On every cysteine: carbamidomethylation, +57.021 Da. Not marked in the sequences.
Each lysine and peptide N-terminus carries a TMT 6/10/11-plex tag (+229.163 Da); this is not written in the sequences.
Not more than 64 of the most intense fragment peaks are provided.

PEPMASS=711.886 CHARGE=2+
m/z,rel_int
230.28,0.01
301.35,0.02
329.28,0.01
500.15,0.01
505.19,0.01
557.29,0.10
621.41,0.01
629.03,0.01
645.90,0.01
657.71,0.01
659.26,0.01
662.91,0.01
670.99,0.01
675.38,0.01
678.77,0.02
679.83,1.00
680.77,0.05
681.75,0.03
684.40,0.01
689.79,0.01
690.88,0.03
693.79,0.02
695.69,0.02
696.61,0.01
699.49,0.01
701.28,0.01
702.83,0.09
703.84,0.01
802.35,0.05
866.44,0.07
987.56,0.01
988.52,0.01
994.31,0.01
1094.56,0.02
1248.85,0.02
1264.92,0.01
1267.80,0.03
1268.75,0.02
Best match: VIDTM[Oxidation]IGICR
Confidence: 90%
Competing matches: none
Theoretical neutral mass: 1421.7573 Da | Intensity explained: 14% | Measured neutral mass: 1421.757 Da | Residues whose order the peaks leave open: V1-D3, T4-R10
Peak assignments: 866.44 -> y(7) | 557.29 -> b(3) | 702.83 -> parent-H2O++

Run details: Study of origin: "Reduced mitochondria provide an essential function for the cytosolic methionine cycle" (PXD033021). The sample material stems from Paratrimastix pyriformis. The sample: material: cells; tmt channels: differential centrifugation subcellular fractions (LOPIT). Digestion of the proteins employed trypsin. Data were collected with CID fragmentation on Orbitrap Fusion. Fragment masses are of low resolution, good to about 0.5 m/z.